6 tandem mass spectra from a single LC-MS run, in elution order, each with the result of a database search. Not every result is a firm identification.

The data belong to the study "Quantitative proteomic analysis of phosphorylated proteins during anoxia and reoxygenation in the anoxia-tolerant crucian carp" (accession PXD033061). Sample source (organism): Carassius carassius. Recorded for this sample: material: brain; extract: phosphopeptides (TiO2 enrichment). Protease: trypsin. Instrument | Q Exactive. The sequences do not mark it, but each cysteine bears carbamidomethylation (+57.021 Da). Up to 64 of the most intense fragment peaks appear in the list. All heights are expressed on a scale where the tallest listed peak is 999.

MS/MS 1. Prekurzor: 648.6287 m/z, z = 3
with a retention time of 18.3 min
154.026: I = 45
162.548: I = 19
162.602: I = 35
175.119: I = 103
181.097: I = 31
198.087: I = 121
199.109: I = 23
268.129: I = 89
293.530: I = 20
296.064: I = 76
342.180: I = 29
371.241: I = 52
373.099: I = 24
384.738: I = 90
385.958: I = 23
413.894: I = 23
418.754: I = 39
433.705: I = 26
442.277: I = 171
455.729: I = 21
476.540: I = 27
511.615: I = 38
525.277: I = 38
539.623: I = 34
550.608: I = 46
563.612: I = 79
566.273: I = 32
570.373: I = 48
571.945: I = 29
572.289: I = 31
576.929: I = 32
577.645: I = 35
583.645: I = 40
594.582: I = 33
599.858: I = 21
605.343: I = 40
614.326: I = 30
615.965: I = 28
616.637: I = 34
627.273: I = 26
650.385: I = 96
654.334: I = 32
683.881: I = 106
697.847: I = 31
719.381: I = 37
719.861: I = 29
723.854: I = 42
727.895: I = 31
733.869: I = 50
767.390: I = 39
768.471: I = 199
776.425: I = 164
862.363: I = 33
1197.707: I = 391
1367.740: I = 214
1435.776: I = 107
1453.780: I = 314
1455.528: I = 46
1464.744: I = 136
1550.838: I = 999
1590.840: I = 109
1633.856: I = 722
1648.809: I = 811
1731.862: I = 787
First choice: GGT[Phospho]PSASTRNS[Phospho]PTKAPVR (70%); else GGT[Phospho]PSAS[Phospho]TRNSPTKAPVR (20%); else GGT[Phospho]PSAST[Phospho]RNSPTKAPVR (5%)
The site of the modification is ambiguous.
Precursor neutral mass: 1942.864 Da
Assignments under the best match:
154.026: I = 45 <?>
162.548: I = 19 <?>
162.602: I = 35 <?>
175.119: I = 103 <y1>
181.097: I = 31 <internal-PT-H2O>
198.087: I = 121 <b3-H3PO4>
199.109: I = 23 <internal-PT>
268.129: I = 89 <?>
293.530: I = 20 <?>
296.064: I = 76 <b3>
342.180: I = 29 <?>
371.241: I = 52 <y3>
373.099: I = 24 <?>
384.738: I = 90 <y7^2>
385.958: I = 23 <?>
413.894: I = 23 <?>
418.754: I = 39 <?>
433.705: I = 26 <?>
442.277: I = 171 <y4>
455.729: I = 21 <?>
476.540: I = 27 <?>
511.615: I = 38 <?>
525.277: I = 38 <?>
539.623: I = 34 <?>
550.608: I = 46 <?>
563.612: I = 79 <?>
566.273: I = 32 <?>
570.373: I = 48 <y5>
571.945: I = 29 <?>
572.289: I = 31 <?>
576.929: I = 32 <?>
577.645: I = 35 <?>
583.645: I = 40 <?>
594.582: I = 33 <?>
599.858: I = 21 <?>
605.343: I = 40 <?>
614.326: I = 30 <?>
615.965: I = 28 <prec-H3PO4^3>
616.637: I = 34 <?>
627.273: I = 26 <?>
650.385: I = 96 <?>
654.334: I = 32 <?>
683.881: I = 106 <y13-H3PO4^2>
697.847: I = 31 <?>
719.381: I = 37 <?>
719.861: I = 29 <?>
723.854: I = 42 <y13-H2O^2>
727.895: I = 31 <?>
733.869: I = 50 <?>
767.390: I = 39 <y14-H2O^2>
768.471: I = 199 <y7>
776.425: I = 164 <?>
862.363: I = 33 <?>
1197.707: I = 391 <?>
1367.740: I = 214 <?>
1435.776: I = 107 <?>
1453.780: I = 314 <y14-H3PO4>
1455.528: I = 46 <?>
1464.744: I = 136 <y13>
1550.838: I = 999 <y15-H3PO4>
1590.840: I = 109 <?>
1633.856: I = 722 <?>
1648.809: I = 811 <y15>
1731.862: I = 787 <y16-H3PO4>

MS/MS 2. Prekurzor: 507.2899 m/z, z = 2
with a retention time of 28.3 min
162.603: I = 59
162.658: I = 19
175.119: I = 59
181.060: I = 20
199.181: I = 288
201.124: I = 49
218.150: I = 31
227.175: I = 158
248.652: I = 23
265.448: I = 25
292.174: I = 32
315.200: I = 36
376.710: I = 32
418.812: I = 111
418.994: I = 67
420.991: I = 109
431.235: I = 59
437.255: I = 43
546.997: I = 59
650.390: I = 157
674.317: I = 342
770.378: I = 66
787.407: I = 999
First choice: LIINEQQR (75%)
Precursor neutral mass: 1012.565 Da
Assignments:
162.603: I = 59 <?>
162.658: I = 19 <?>
175.119: I = 59 <y1>
181.060: I = 20 <?>
199.181: I = 288 <a2>
201.124: I = 49 <?>
218.150: I = 31 <?>
227.175: I = 158 <b2>
248.652: I = 23 <?>
265.448: I = 25 <?>
292.174: I = 32 <?>
315.200: I = 36 <?>
376.710: I = 32 <?>
418.812: I = 111 <?>
418.994: I = 67 <?>
420.991: I = 109 <?>
431.235: I = 59 <y3>
437.255: I = 43 <?>
546.997: I = 59 <?>
650.390: I = 157 <?>
674.317: I = 342 <y5>
770.378: I = 66 <y6-NH3>
787.407: I = 999 <y6>

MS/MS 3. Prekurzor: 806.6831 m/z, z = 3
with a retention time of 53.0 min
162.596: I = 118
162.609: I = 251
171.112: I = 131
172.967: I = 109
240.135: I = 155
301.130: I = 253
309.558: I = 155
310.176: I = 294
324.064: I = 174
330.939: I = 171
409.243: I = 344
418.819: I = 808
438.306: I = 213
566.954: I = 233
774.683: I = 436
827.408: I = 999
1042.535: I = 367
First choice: LTYHS[Phospho]SSFEEDSKTTTDVYK (15%); else LTYHSSS[Phospho]FEEDSKTTTDVYK (15%); else LTYHSS[Phospho]SFEEDSKTTTDVYK (15%); else LT[Phospho]YHSSSFEEDSKTTTDVYK (5%)
The site of the modification is ambiguous.
Precursor neutral mass: 2417.027 Da
Assignments under the best match:
162.596: I = 118 <?>
162.609: I = 251 <?>
171.112: I = 131 <?>
172.967: I = 109 <?>
240.135: I = 155 <?>
301.130: I = 253 <?>
309.558: I = 155 <?>
310.176: I = 294 <y2>
324.064: I = 174 <?>
330.939: I = 171 <?>
409.243: I = 344 <y3>
418.819: I = 808 <?>
438.306: I = 213 <?>
566.954: I = 233 <?>
774.683: I = 436 <?>
827.408: I = 999 <y7>
1042.535: I = 367 <y9>

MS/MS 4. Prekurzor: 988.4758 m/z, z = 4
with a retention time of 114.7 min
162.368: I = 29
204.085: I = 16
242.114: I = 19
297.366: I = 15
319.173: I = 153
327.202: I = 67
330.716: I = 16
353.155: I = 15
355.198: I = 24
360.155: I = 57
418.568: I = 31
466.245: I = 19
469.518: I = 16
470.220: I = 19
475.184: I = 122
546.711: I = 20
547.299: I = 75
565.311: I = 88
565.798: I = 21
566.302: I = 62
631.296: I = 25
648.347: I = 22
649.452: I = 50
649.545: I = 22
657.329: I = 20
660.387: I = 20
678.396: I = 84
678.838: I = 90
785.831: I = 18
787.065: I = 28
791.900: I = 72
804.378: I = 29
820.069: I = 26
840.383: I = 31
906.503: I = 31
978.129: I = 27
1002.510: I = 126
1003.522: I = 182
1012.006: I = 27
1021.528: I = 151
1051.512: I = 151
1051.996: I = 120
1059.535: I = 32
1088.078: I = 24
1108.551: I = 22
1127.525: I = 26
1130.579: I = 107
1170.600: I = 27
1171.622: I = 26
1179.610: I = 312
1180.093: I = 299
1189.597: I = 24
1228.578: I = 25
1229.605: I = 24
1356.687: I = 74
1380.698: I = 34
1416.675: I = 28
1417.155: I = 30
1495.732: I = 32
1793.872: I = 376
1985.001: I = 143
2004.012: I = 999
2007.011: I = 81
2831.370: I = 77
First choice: INHTVILDDPFDDPSGLPIPDRS[Phospho]PEPTKEQLDSGR (90%)
Error: +0.1 ppm; Precursor neutral mass: 3949.874 Da; Residues whose order the peaks leave open: I1-H3, L7-D8, F11-D12, P14-S15, G16-L17, P18-I19, P20-S23, P24-E25, P26-K28, E29-D32, S33-R35
Assignments:
162.368: I = 29 <?>
204.085: I = 16 <?>
242.114: I = 19 <internal-PSG>
297.366: I = 15 <?>
319.173: I = 153 <y3>
327.202: I = 67 <internal-PTK>
330.716: I = 16 <?>
353.155: I = 15 <internal-NHT>
355.198: I = 24 <internal-PSGL>
360.155: I = 57 <internal-DPF>
418.568: I = 31 <?>
466.245: I = 19 <b4>
469.518: I = 16 <?>
470.220: I = 19 <?>
475.184: I = 122 <internal-DDPF>
546.711: I = 20 <?>
547.299: I = 75 <b5-H2O>
565.311: I = 88 <b5>
565.798: I = 21 <y10^2>
566.302: I = 62 <?>
631.296: I = 25 <y16^3>
648.347: I = 22 <?>
649.452: I = 50 <?>
649.545: I = 22 <?>
657.329: I = 20 <y6-H2O>
660.387: I = 20 <b6-H2O>
678.396: I = 84 <b6>
678.838: I = 90 <y12^2>
785.831: I = 18 <?>
787.065: I = 28 <?>
791.900: I = 72 <?>
804.378: I = 29 <y7>
820.069: I = 26 <?>
840.383: I = 31 <b15^2>
906.503: I = 31 <b8>
978.129: I = 27 <?>
1002.510: I = 126 <y18-H3PO4^2>
1003.522: I = 182 <b9-H2O>
1012.006: I = 27 <?>
1021.528: I = 151 <b9>
1051.512: I = 151 <y18^2>
1051.996: I = 120 <?>
1059.535: I = 32 <?>
1088.078: I = 24 <?>
1108.551: I = 22 <?>
1127.525: I = 26 <y20-H2O^2>
1130.579: I = 107 <y10>
1170.600: I = 27 <?>
1171.622: I = 26 <?>
1179.610: I = 312 <y22-H3PO4^2>
1180.093: I = 299 <?>
1189.597: I = 24 <?>
1228.578: I = 25 <y22^2>
1229.605: I = 24 <?>
1356.687: I = 74 <y12>
1380.698: I = 34 <b12>
1416.675: I = 28 <y26-H3PO4^2>
1417.155: I = 30 <y25^2>
1495.732: I = 32 <b13>
1793.872: I = 376 <y32^2>
1985.001: I = 143 <?>
2004.012: I = 999 <y18-H3PO4>
2007.011: I = 81 <?>
2831.370: I = 77 <?>

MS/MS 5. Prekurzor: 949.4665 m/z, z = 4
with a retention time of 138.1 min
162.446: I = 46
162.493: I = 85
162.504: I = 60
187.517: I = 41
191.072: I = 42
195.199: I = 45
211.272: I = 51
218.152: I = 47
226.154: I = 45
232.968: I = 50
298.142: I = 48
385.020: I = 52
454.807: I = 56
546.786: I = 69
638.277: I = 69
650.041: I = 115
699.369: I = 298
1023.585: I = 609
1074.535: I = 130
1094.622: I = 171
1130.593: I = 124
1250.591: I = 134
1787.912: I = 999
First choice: DVKPKPTS[Phospho]IDDSTALDMLSSDFSAVAPVKPSAPEAK (15%); else DVKPKPTSIDDS[Phospho]TALDMLSSDFSAVAPVKPSAPEAK (15%); else DVKPKPT[Phospho]SIDDSTALDMLSSDFSAVAPVKPSAPEAK (10%); else DVKPKPTSIDDST[Phospho]ALDMLSSDFSAVAPVKPSAPEAK (5%)
The site of the modification is ambiguous.
Precursor neutral mass: 3793.837 Da
Assignments under the best match:
162.446: I = 46 <?>
162.493: I = 85 <?>
162.504: I = 60 <?>
187.517: I = 41 <?>
191.072: I = 42 <?>
195.199: I = 45 <?>
211.272: I = 51 <?>
218.152: I = 47 <y2>
226.154: I = 45 <internal-KP>
232.968: I = 50 <?>
298.142: I = 48 <internal-APE>
385.020: I = 52 <?>
454.807: I = 56 <?>
546.786: I = 69 <?>
638.277: I = 69 <?>
650.041: I = 115 <?>
699.369: I = 298 <y7>
1023.585: I = 609 <y10>
1074.535: I = 130 <?>
1094.622: I = 171 <y11>
1130.593: I = 124 <y22^2>
1250.591: I = 134 <?>
1787.912: I = 999 <y18>

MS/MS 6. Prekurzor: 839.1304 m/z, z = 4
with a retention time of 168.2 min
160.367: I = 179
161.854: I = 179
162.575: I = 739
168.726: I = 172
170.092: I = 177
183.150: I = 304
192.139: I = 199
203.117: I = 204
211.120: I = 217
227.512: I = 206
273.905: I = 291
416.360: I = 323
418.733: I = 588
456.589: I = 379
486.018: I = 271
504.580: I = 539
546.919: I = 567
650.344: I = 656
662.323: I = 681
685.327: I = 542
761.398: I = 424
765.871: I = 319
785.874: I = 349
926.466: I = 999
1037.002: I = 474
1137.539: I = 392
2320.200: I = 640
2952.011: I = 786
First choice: none found
Precursor neutral mass: 3352.492 Da